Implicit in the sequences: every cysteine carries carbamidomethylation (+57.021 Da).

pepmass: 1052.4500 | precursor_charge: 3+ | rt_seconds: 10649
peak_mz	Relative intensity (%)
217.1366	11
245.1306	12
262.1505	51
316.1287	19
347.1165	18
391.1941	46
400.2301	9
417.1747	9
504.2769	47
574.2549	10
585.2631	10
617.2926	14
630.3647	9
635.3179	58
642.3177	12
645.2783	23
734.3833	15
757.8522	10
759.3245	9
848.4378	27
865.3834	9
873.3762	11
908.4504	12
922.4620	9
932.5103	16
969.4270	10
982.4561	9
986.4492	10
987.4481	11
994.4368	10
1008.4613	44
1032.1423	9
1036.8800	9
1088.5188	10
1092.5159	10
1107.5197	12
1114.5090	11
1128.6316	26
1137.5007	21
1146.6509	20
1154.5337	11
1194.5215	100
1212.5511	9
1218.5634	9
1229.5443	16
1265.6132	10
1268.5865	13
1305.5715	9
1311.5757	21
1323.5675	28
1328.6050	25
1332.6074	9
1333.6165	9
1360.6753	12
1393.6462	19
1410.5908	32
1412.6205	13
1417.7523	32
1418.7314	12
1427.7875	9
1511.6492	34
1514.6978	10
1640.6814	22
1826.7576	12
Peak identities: y10 at 1194.52 | y5 at 635.32 | y2 at 262.15 | y4 at 504.28 | y3 at 391.19 | y8 at 1008.46 | y13 at 1511.65 | y12 at 1410.59 | y11 at 1323.57 | y7 at 848.44 | b11 at 1328.61 | b5 at 645.28 | y14 at 1640.68 | y9 at 1137.50 | b11-NH3 at 1311.58 | internal WE at 316.13 | b2 at 347.12 | b10 at 1229.54 | y6 at 734.38 | y15 at 1826.76 | internal ML at 245.13 | b7 at 873.38 | internal ML-CO at 217.14 | b9 at 1114.51 | b8 iso1 at 987.45 | b8 at 986.45 | b12 at 1514.70 | b8-NH3 at 969.43 | b6 at 759.32 | y11-H2O at 1305.57 | internal WET at 417.17
Best hit: WCQGINNLQDVWETSEGECNVMLESR selected as M+1, probability 0.90
Modifications: only the fixed ones
Share of listed intensity explained: 66%
Backbone bonds with an ion: 21 of 25
Source protein: Pre-mRNA-processing-splicing factor 8 (PRPF8, Q6P2Q9)
Residues: 955-980
Taxon: Homo sapiens
Measured neutral mass: 3154.328 Da (M+1 peak)
Stretches of unproven order: W1-C2, Q3-I5, S25-R26

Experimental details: Sample: Homo sapiens. Experimental condition: material: cell lysate tryptic digest; method: 1D RP UHPLC-MS/MS, 240 min gradient. Proteolytic enzyme: trypsin. Peptides were fragmented with HCD.